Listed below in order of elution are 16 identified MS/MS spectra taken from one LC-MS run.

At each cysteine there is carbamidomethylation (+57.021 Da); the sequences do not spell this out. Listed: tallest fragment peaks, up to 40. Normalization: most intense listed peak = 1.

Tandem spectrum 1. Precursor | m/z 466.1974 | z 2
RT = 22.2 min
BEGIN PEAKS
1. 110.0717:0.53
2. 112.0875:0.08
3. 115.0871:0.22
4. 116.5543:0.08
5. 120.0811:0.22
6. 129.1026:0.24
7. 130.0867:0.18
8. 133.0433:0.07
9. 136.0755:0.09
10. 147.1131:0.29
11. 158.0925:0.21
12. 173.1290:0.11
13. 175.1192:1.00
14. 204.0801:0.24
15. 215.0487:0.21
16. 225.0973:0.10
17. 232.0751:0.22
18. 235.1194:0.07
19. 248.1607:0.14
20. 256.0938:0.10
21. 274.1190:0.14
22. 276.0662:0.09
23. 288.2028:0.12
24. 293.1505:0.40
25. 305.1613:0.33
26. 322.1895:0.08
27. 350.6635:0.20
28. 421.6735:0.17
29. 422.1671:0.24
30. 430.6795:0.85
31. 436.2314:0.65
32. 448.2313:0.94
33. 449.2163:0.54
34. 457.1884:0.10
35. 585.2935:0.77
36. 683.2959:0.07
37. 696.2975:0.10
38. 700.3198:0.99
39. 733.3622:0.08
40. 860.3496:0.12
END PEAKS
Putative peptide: ACDHCLR
Conf.: 99%
Share of listed intensity explained: 65%
Residues whose order the peaks leave open: none
Fragment matches:
m/z 175.1192: y1
m/z 288.2028: y2
m/z 448.2313: y3
m/z 585.2935: y4
m/z 293.1505: y4++
m/z 700.3198: y5
m/z 350.6635: y5++
m/z 860.3496: y6
m/z 430.6795: y6++
m/z 232.0751: b2
m/z 158.0925: y1-NH3
m/z 683.2959: y5-NH3
m/z 421.6735: y6-H2O++
m/z 422.1671: y6-NH3++
m/z 204.0801: a2
m/z 457.1884: precursor-H2O++
m/z 276.0662: CD internal
m/z 110.0717: imm. H
m/z 112.0875: imm. R-NH3
m/z 133.0433: imm. C(cam)

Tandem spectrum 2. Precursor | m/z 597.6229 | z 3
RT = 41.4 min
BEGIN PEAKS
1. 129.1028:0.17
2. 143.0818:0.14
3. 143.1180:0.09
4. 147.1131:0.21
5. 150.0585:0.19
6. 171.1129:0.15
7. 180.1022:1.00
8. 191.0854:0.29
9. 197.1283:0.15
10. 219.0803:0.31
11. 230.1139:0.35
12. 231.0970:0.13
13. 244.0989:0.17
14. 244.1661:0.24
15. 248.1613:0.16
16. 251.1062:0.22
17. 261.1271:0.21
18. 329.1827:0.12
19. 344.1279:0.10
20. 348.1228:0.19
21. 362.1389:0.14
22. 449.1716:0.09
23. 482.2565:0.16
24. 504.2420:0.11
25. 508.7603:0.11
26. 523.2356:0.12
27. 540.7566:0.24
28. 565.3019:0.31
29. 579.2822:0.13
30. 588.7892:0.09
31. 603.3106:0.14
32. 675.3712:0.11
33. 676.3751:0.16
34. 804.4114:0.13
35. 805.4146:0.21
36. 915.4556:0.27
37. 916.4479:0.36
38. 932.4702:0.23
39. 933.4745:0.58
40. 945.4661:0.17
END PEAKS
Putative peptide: VAASSGSQSAGGEVVNENK
Conf.: 90%
Share of listed intensity explained: 15%
Residues whose order the peaks leave open: V1-A2, A3-S4, S5-S9, G11-V14, N16-N18
Fragment matches:
m/z 147.1131: y1
m/z 504.2420: y4
m/z 603.3106: y5
m/z 945.4661: y9
m/z 508.7603: y10++
m/z 171.1129: b2
m/z 329.1827: b4
m/z 129.1028: y1-H2O
m/z 143.1180: a2

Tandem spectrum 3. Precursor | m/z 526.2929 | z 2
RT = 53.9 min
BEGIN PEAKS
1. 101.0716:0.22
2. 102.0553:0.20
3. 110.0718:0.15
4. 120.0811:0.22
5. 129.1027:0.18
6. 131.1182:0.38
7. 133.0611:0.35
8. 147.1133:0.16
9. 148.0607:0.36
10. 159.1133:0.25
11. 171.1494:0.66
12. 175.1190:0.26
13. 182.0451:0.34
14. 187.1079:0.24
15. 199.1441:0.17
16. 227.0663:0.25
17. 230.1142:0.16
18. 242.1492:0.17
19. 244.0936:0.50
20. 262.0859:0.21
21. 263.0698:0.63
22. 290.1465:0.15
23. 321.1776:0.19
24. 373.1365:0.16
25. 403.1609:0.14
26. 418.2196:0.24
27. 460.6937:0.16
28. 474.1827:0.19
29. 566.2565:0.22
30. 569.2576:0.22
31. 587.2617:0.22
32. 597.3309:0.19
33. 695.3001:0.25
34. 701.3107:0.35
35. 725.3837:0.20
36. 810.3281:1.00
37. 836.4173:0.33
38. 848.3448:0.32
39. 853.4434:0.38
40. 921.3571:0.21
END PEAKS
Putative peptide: VVQQYLSSK
Conf.: 99%
Share of listed intensity explained: 26%
Residues whose order the peaks leave open: Y5-L6
Fragment matches:
m/z 147.1133: y1
m/z 321.1776: y3
m/z 597.3309: y5
m/z 725.3837: y6
m/z 853.4434: y7
m/z 199.1441: b2
m/z 129.1027: y1-H2O
m/z 836.4173: y7-NH3
m/z 418.2196: y7-H2O++
m/z 171.1494: a2
m/z 101.0716: imm. Q

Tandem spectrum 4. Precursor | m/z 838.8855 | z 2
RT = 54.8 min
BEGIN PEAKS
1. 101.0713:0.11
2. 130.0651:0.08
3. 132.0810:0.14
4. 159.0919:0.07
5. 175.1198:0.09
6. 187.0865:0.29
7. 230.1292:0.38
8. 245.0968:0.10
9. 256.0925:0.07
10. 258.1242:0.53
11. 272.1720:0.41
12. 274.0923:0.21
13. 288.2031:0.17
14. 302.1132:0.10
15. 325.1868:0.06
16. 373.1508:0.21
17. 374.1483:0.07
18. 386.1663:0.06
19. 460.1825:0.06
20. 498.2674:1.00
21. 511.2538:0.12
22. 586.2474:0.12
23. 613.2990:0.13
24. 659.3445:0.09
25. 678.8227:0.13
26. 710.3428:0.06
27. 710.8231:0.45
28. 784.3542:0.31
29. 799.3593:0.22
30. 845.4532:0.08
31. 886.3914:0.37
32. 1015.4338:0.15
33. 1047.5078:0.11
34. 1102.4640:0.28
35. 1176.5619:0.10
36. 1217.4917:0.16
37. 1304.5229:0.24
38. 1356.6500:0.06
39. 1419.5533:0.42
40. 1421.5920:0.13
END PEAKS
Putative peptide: AGQPM[Oxidation]ESDSVQQDIR
Conf.: 90%
Share of listed intensity explained: 17%
Residues whose order the peaks leave open: A1-Q3, P4-M5, S7-D8, S9-V10, Q11-D13
Fragment matches:
m/z 175.1198: y1
m/z 288.2031: y2
m/z 659.3445: y5
m/z 845.4532: y7
m/z 1047.5078: y9
m/z 1176.5619: y10
m/z 710.8231: y12++
m/z 678.8227: y12-CH4SO++
m/z 101.0713: a2

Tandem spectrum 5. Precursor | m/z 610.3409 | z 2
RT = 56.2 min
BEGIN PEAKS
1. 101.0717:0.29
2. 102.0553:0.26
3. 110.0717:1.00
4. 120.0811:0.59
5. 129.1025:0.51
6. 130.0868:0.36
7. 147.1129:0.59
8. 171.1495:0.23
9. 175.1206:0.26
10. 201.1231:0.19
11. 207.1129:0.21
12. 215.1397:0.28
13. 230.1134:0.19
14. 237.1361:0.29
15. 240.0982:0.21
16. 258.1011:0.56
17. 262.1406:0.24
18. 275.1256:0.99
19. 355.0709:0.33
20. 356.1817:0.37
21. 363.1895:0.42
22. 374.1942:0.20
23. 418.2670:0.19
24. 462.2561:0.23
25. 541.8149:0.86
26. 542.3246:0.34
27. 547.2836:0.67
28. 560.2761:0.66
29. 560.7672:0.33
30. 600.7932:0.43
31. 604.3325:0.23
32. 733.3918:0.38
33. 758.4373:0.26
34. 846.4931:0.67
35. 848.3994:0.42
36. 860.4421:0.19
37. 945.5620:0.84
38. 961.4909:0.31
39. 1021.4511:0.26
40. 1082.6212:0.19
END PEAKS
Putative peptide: HHVLGTIVTDK
Conf.: 99%
Share of listed intensity explained: 53%
Residues whose order the peaks leave open: L4-I7
Fragment matches:
m/z 147.1129: y1
m/z 262.1406: y2
m/z 363.1895: y3
m/z 462.2561: y4
m/z 846.4931: y8
m/z 945.5620: y9
m/z 1082.6212: y10
m/z 541.8149: y10++
m/z 275.1256: b2
m/z 374.1942: b3
m/z 758.4373: b7
m/z 129.1025: y1-H2O
m/z 130.0868: y1-NH3
m/z 356.1817: b3-H2O
m/z 201.1231: VT internal
m/z 215.1397: TI internal
m/z 237.1361: HV internal
m/z 110.0717: imm. H

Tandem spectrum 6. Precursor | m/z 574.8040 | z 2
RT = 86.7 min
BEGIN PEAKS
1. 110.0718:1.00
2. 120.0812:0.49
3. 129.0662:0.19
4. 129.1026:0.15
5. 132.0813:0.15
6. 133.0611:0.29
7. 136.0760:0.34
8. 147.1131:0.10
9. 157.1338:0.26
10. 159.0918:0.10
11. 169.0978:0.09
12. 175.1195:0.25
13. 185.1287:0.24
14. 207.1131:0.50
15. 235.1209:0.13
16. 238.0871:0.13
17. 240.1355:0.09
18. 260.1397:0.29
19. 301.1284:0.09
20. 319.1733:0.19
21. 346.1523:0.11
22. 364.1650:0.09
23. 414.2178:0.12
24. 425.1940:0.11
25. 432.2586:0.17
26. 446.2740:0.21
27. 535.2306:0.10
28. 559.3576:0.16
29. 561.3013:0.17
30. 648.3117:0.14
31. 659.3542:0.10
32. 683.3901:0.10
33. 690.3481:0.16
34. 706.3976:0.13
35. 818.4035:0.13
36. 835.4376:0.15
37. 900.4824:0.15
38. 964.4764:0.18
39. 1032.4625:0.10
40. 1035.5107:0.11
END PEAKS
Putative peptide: LAEEM[Oxidation]LSLAR
Conf.: 99%
Share of listed intensity explained: 25%
Residues whose order the peaks leave open: S7-A9
Fragment matches:
m/z 175.1195: y1
m/z 446.2740: y4
m/z 559.3576: y5
m/z 706.3976: y6
m/z 835.4376: y7
m/z 964.4764: y8
m/z 1035.5107: y9
m/z 185.1287: b2
m/z 818.4035: y7-NH3
m/z 900.4824: y8-CH4SO
m/z 157.1338: a2

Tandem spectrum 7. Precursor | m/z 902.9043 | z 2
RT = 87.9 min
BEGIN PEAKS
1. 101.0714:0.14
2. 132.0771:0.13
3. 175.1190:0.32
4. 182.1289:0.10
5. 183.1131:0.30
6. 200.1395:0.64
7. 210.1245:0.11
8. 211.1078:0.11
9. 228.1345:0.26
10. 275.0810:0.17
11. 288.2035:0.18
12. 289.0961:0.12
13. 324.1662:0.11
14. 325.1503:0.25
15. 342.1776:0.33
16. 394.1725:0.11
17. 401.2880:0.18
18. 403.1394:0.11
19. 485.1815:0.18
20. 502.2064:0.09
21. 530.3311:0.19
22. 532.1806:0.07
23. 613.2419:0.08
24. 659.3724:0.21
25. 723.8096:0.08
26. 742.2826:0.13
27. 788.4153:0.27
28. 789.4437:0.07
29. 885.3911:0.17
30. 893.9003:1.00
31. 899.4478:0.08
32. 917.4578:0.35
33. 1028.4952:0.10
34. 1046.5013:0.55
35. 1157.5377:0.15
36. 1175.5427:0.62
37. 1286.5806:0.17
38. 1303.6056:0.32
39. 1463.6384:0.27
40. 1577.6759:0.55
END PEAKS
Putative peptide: QVNCQEEEEEELLR
Conf.: 99%
Share of listed intensity explained: 91%
Residues whose order the peaks leave open: Q1-V2
Fragment matches:
m/z 175.1190: y1
m/z 288.2035: y2
m/z 401.2880: y3
m/z 530.3311: y4
m/z 659.3724: y5
m/z 788.4153: y6
m/z 917.4578: y7
m/z 1046.5013: y8
m/z 1175.5427: y9
m/z 1303.6056: y10
m/z 1463.6384: y11
m/z 1577.6759: y12
m/z 228.1345: b2
m/z 342.1776: b3
m/z 502.2064: b4
m/z 899.4478: y7-H2O
m/z 1028.4952: y8-H2O
m/z 1157.5377: y9-H2O
m/z 1286.5806: y10-NH3
m/z 723.8096: y11-NH3++
m/z 210.1245: b2-H2O
m/z 211.1078: b2-NH3
m/z 324.1662: b3-H2O
m/z 325.1503: b3-NH3
m/z 485.1815: b4-NH3
m/z 613.2419: b5-NH3
m/z 742.2826: b6-NH3
m/z 101.0714: a1
m/z 200.1395: a2
m/z 893.9003: precursor-H2O++
m/z 275.0810: NC internal
m/z 289.0961: CQ internal
m/z 403.1394: NCQ internal
m/z 532.1806: NCQE internal

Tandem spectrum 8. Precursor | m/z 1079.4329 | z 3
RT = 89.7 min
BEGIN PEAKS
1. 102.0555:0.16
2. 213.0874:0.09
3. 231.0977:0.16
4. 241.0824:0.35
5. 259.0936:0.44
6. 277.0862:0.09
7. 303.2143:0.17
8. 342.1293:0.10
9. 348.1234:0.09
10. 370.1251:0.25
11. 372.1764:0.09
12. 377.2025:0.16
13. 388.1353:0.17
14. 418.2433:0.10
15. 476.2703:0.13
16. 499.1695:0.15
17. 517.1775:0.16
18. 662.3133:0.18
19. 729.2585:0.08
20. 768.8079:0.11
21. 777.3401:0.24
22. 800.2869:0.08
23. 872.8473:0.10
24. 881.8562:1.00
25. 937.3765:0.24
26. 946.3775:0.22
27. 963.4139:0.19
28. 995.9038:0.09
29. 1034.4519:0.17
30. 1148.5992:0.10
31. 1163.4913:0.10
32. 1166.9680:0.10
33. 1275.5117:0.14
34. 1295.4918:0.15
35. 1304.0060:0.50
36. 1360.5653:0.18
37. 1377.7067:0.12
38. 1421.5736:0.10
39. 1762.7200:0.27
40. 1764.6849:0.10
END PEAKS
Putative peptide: EEEELGGCNNNVEPEDEEEAWDEDDRK
Conf.: 99%
Share of listed intensity explained: 87%
Residues whose order the peaks leave open: G7-C8, P14-E15, E23-D24, R26-K27
Fragment matches:
m/z 303.2143: y2
m/z 418.2433: y3
m/z 662.3133: y5
m/z 777.3401: y6
m/z 963.4139: y7
m/z 1034.4519: y8
m/z 1163.4913: y9
m/z 1421.5736: y11
m/z 768.8079: y12++
m/z 1762.7200: y14
m/z 881.8562: y14++
m/z 946.3775: y15++
m/z 995.9038: y16++
m/z 1166.9680: y19++
m/z 1275.5117: y21++
m/z 1304.0060: y22++
m/z 1360.5653: y23++
m/z 259.0936: b2
m/z 388.1353: b3
m/z 517.1775: b4
m/z 872.8473: y14-H2O++
m/z 937.3765: y15-H2O++
m/z 1295.4918: y22-NH3++
m/z 241.0824: b2-H2O
m/z 370.1251: b3-H2O
m/z 499.1695: b4-H2O
m/z 102.0555: a1
m/z 231.0977: a2
m/z 342.1293: PED internal
m/z 372.1764: EEL internal
m/z 729.2585: PEDEEE internal
Probably co-isolated: M[Oxidation]EASDTETQSEETLIVTEK/2 at m/z 1078.99, with b2 277.0862, b3 348.1234, y3 377.2025, y4 476.2703, y10 1148.5992, y12 1377.7067

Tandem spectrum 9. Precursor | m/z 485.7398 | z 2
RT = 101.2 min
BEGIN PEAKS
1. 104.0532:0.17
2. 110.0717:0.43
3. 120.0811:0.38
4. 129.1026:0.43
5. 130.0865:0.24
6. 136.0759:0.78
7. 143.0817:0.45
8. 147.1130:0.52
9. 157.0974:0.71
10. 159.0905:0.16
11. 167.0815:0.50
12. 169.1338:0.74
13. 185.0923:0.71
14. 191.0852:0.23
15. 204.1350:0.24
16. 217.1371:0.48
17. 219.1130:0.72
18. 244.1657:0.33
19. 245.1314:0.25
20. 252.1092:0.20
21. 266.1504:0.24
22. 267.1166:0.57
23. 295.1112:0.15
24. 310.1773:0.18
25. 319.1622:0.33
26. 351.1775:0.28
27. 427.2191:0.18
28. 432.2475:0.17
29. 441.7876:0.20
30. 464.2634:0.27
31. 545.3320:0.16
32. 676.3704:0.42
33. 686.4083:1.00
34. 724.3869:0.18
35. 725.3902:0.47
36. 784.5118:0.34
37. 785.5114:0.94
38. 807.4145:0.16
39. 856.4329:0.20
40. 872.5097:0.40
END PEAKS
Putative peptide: YMMLIDGK
Conf.: 99%
Share of listed intensity explained: 28%
Residues whose order the peaks leave open: none
Fragment matches:
m/z 147.1130: y1
m/z 204.1350: y2
m/z 319.1622: y3
m/z 432.2475: y4
m/z 545.3320: y5
m/z 676.3704: y6
m/z 807.4145: y7
m/z 295.1112: b2
m/z 129.1026: y1-H2O
m/z 130.0865: y1-NH3
m/z 267.1166: a2
m/z 104.0532: imm. M
m/z 136.0759: imm. Y

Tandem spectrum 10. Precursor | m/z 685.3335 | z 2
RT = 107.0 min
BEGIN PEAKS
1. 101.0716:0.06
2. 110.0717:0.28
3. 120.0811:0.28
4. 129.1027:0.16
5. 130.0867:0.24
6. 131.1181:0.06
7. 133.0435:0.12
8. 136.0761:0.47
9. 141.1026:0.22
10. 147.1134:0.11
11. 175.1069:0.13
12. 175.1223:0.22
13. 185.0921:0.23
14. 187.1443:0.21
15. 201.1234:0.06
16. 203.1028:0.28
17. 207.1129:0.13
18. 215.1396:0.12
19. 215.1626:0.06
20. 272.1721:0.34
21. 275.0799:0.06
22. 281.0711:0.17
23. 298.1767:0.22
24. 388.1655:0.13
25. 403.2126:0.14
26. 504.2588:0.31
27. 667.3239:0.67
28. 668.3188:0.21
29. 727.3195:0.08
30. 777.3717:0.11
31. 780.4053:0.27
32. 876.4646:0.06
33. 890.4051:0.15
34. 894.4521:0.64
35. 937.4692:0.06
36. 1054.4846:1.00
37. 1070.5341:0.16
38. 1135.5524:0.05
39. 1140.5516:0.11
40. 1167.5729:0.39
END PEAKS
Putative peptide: TTICNLYTMPR
Conf.: 99%
Share of listed intensity explained: 68%
Residues whose order the peaks leave open: none
Fragment matches:
m/z 175.1223: y1
m/z 272.1721: y2
m/z 403.2126: y3
m/z 504.2588: y4
m/z 667.3239: y5
m/z 780.4053: y6
m/z 894.4521: y7
m/z 1054.4846: y8
m/z 1167.5729: y9
m/z 203.1028: b2
m/z 185.0921: b2-H2O
m/z 298.1767: b3-H2O
m/z 175.1069: a2
m/z 187.1443: TI-CO internal
m/z 215.1396: TI internal
m/z 275.0799: CN internal
m/z 388.1655: ICN internal
m/z 133.0435: imm. C(cam)
m/z 136.0761: imm. Y

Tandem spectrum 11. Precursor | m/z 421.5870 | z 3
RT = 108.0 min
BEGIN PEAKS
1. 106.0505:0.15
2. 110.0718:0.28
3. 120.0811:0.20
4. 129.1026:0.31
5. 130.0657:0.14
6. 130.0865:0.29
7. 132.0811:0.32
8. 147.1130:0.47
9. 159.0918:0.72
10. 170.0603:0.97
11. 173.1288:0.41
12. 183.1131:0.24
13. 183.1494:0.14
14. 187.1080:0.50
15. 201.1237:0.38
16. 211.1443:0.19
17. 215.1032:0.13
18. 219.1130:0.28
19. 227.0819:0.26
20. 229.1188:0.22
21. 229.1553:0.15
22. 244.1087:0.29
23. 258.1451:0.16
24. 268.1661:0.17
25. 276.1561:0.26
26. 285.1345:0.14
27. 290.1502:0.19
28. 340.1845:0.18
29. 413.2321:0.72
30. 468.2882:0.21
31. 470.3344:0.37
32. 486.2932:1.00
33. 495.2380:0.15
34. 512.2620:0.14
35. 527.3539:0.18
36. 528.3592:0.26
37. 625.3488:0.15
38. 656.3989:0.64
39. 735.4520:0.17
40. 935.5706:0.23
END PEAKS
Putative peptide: LDVSIQHPLIK
Conf.: 99%
Share of listed intensity explained: 24%
Residues whose order the peaks leave open: L1-D2, S4-I5, Q6-H7, P8-I10
Fragment matches:
m/z 147.1130: y1
m/z 470.3344: y4
m/z 735.4520: y6
m/z 935.5706: y8
m/z 468.2882: y8++
m/z 229.1188: b2
m/z 129.1026: y1-H2O
m/z 130.0865: y1-NH3
m/z 201.1237: a2
m/z 110.0718: imm. H

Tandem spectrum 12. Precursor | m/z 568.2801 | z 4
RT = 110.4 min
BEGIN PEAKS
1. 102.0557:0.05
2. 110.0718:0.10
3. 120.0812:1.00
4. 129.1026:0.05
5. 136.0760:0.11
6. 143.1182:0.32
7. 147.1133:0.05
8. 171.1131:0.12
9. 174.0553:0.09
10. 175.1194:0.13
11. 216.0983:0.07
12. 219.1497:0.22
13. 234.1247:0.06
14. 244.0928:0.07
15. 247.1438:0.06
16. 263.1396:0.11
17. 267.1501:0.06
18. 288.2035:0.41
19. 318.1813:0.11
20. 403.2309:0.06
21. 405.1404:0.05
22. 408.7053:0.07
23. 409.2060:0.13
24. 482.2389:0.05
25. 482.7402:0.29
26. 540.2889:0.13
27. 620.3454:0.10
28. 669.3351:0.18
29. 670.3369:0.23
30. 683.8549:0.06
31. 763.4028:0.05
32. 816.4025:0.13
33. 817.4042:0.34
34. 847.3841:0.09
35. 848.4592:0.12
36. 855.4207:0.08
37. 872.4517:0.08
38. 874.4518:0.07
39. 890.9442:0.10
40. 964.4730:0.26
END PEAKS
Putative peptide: FVNEADDLNQLHSFHQSLR
Conf.: 90%
Share of listed intensity explained: 39%
Residues whose order the peaks leave open: F1-V2, N3-E4, D6-L8, N9-H12, S13-S17
Fragment matches:
m/z 175.1194: y1
m/z 288.2035: y2
m/z 874.4518: y7
m/z 683.8549: y11++
m/z 855.4207: y14++
m/z 890.9442: y15++
m/z 247.1438: b2
m/z 219.1497: a2
m/z 102.0557: imm. E
m/z 110.0718: imm. H
m/z 120.0812: imm. F
Probably co-isolated: GLFFEHDLR/2 at m/z 567.29, with b2 171.1131, b3 318.1813, y3 403.2309, y4 540.2889, y5 669.3351, y6 816.4025

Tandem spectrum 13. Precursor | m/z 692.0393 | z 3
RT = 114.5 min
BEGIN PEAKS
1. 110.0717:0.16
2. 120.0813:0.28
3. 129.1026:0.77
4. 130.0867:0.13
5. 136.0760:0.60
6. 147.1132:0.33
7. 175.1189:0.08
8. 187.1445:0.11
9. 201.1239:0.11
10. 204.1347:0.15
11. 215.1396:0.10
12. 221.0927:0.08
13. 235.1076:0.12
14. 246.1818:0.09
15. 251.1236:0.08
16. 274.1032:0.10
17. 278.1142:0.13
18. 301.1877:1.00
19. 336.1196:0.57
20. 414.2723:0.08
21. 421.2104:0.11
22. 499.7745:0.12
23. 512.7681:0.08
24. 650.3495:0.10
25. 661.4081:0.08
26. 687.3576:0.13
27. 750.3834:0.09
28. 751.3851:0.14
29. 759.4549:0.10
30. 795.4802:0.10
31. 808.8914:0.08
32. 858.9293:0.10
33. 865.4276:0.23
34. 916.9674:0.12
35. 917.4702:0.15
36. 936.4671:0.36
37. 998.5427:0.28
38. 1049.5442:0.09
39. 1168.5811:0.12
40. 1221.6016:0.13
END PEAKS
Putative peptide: KIYAVEASSMAQHAEVLVK
Conf.: 90%
Share of listed intensity explained: 34%
Residues whose order the peaks leave open: K1-I2, Y3-V5, E6-Q12, H13-E15, V16-L17
Fragment matches:
m/z 147.1132: y1
m/z 246.1818: y2
m/z 795.4802: y7
m/z 750.3834: y14++
m/z 916.9674: y17++
m/z 808.8914: b15++
m/z 129.1026: y1-H2O
m/z 130.0867: y1-NH3
m/z 110.0717: imm. H
m/z 136.0760: imm. Y
m/z 917.4702: y17++ M+1

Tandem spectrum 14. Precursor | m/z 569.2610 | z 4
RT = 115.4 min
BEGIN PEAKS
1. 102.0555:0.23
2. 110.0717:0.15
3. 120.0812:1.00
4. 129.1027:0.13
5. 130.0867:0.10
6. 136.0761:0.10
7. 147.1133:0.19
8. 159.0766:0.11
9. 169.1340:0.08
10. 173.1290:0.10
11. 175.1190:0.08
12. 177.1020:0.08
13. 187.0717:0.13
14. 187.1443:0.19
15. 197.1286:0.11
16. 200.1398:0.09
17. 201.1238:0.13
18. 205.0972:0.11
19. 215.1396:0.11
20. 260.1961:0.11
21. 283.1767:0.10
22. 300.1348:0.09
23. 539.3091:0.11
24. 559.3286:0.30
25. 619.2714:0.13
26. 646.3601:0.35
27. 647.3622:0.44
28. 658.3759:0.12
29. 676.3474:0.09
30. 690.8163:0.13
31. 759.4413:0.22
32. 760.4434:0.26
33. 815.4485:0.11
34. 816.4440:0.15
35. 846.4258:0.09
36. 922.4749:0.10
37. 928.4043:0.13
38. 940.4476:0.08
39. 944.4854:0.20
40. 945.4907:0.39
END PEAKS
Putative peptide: FGTLDCTVHEGLCNMHNIR
Conf.: 90%
Share of listed intensity explained: 31%
Residues whose order the peaks leave open: F1-G2, T3-L4, D5-V8, H9-M15, H16-I18
Fragment matches:
m/z 175.1190: y1
m/z 539.3091: y4
m/z 690.8163: y11++
m/z 928.4043: y15++
m/z 619.2714: y15+++
m/z 205.0972: b2
m/z 177.1020: a2
m/z 102.0555: imm. E
m/z 110.0717: imm. H
m/z 120.0812: imm. F

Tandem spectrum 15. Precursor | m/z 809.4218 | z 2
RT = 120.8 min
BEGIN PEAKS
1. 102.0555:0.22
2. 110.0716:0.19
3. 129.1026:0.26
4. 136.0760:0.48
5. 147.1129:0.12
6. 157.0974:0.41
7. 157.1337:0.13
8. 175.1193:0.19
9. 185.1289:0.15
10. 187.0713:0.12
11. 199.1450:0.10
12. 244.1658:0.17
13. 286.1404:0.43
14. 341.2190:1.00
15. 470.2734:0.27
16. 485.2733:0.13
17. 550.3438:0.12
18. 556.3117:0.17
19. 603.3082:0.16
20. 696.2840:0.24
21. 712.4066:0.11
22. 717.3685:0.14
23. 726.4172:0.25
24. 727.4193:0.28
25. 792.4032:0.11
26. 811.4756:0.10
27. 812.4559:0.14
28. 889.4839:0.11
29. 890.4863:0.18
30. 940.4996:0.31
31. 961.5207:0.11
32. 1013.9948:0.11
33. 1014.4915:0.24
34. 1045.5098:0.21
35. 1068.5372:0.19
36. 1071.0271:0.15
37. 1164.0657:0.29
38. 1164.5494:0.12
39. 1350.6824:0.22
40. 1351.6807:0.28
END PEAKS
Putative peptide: AILDHQQFDYIVR
Conf.: 99%
Share of listed intensity explained: 24%
Residues whose order the peaks leave open: A1-I2, L3-D4, Q7-D9, Y10-V12
Fragment matches:
m/z 175.1193: y1
m/z 550.3438: y4
m/z 940.4996: y7
m/z 1068.5372: y8
m/z 603.3082: y9++
m/z 717.3685: y11++
m/z 185.1289: b2
m/z 157.1337: a2
m/z 110.0716: imm. H
m/z 136.0760: imm. Y

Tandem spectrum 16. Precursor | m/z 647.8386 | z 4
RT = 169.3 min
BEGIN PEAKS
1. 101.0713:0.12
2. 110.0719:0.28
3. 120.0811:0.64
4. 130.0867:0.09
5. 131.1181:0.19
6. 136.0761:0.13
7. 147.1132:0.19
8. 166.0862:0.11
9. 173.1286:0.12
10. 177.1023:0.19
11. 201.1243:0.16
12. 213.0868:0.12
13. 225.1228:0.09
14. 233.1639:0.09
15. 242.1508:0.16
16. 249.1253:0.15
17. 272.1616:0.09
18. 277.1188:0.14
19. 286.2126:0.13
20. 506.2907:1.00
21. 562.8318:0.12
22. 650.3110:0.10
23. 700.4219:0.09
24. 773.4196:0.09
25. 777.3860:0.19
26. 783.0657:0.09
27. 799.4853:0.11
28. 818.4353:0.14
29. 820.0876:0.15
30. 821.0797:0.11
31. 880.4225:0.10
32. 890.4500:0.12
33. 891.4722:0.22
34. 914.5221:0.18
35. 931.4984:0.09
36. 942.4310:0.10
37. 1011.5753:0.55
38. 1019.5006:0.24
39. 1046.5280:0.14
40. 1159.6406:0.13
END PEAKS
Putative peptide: LQEEGLHPLFHQLDIDDLQSIK
Conf.: 90%
Share of listed intensity explained: 36%
Residues whose order the peaks leave open: L1-Q2, E3-H7, P8-Q12, D16-I21
Fragment matches:
m/z 147.1132: y1
m/z 818.4353: y7
m/z 931.4984: y8
m/z 1046.5280: y9
m/z 1159.6406: y10
m/z 891.4722: y15++
m/z 783.0657: y20+++
m/z 242.1508: b2
m/z 130.0867: y1-NH3
m/z 777.3860: y13-H2O++
m/z 225.1228: b2-NH3
m/z 101.0713: imm. Q
m/z 110.0719: imm. H
m/z 120.0811: imm. F

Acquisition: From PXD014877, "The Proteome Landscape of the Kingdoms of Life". Automated in-StageTip (PreOmics iST) lysis, reduction and alkylation at 95 °C, trypsin/LysC digestion; eukaryotic peptides fractionated into 8 high-pH reversed-phase fractions; nanoLC on uPAC micropillar columns, label-free DDA on Q Exactive HF-X. Conditions of this sample: organism: Gallus gallus; fraction: high-pH fraction 7. The digesting enzyme was trypsin. The data were collected using HCD fragmentation.